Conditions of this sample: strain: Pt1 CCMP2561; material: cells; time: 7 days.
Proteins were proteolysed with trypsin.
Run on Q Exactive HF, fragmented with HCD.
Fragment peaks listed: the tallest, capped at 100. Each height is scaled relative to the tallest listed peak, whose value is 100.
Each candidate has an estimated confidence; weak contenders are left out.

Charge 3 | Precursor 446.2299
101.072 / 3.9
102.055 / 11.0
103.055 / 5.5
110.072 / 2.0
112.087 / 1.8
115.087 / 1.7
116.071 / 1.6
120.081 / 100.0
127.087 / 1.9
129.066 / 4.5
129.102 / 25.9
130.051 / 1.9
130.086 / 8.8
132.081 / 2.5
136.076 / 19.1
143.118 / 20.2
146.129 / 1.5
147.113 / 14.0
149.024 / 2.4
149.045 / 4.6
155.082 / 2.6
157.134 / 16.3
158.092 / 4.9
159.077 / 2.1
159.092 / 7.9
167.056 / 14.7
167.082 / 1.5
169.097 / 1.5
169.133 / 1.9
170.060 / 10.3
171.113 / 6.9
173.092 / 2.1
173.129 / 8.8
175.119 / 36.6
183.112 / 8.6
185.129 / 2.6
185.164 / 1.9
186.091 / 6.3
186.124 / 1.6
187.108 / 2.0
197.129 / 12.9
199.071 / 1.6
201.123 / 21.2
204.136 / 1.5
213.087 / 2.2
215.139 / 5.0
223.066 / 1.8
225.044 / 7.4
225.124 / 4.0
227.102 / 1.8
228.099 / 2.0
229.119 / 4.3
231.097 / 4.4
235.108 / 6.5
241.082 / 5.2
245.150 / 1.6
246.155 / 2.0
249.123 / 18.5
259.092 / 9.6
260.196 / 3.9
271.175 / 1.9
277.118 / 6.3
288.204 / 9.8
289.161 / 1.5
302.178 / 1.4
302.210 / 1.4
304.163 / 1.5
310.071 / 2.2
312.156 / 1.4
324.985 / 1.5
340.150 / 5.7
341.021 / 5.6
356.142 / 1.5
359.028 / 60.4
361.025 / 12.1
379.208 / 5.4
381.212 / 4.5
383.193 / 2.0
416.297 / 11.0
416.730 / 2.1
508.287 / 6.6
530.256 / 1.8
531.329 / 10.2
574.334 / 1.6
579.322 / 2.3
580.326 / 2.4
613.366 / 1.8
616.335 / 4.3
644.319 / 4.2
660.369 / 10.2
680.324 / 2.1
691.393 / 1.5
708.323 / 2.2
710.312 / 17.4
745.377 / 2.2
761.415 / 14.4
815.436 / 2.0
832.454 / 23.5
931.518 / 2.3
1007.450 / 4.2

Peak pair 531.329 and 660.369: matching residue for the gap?
The residue mass of glutamate (E) is 129.043, which matches the gap of 129.040.

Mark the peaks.
y1 at 175.12, y2 at 288.20, y3 at 416.30, y4 at 531.33, y5 at 660.37, y6 at 761.42, y6++ at 381.21, y7 at 832.45, y7++ at 416.73, y8 at 931.52, b2 at 277.12, y1-NH3 at 158.09, y2-NH3 at 271.18, y7-NH3 at 815.44, a2 at 249.12, imm(E) at 102.06, imm(R-NH3) at 112.09, imm(F) at 120.08

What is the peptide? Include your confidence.
FEEVATEDKIR, 99%

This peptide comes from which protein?
HMG box domain-containing protein (PTTT1_LOCUS14154, A0A8J9T9H9), residues 70 to 80.

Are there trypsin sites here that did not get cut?
1, on the C-terminal side of K9.

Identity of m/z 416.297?
Peak at m/z 416.297, assigned y3: the last 3 residues (KIR), charge 1+.

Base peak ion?
The ion observed at m/z 120.081 is imm(F). It represents the immonium ion of phenylalanine.